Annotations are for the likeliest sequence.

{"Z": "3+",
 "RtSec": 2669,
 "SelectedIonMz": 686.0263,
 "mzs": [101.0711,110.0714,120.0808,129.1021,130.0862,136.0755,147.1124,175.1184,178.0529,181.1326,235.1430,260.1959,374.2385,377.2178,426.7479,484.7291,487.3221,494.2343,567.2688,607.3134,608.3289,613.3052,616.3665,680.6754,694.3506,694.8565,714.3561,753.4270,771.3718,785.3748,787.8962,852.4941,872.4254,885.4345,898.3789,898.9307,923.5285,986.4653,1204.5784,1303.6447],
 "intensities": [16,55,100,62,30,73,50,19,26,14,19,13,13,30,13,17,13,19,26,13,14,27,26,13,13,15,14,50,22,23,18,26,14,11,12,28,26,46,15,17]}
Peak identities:
147.11  y1 +K
260.20  y2 +I
374.24  y3 +N
487.32  y4 +I
616.37  y5 +E
753.43  y6 +H
377.22  y6 2+
852.49  y7 +V
426.75  y7 2+
923.53  y8 +A
613.31  b6
714.36  b7 +T
771.37  b8 +G
872.43  b9 +T
986.47  b10 +N
567.27  b11 2+ +F
1204.58  b12 +A
1303.64  b13 +V
785.37  b15 2+ +HE
898.93  b17 2+ +IN
129.10  y1-H2O
130.09  y1-NH3
484.73  b10-H2O 2+
494.23  int(HEIN)
101.07  imm. Q
110.07  imm. H
120.08  imm. F
Matches: {"ARDQAATGTNFAVHEINIK": "99%"}
Molecular formula: C88H142N28O29
Calculated mass: 2055.0498 Da
Share of listed intensity explained: 75%
Species: Homo sapiens
Measured neutral mass: 2055.057 Da
Order not shown by the fragments: A1-A6

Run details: Sample: Homo sapiens. The sample: material: ejaculated spermatozoa. Proteins were subjected to digestion with trypsin. Tandem mass spectra were obtained by HCD.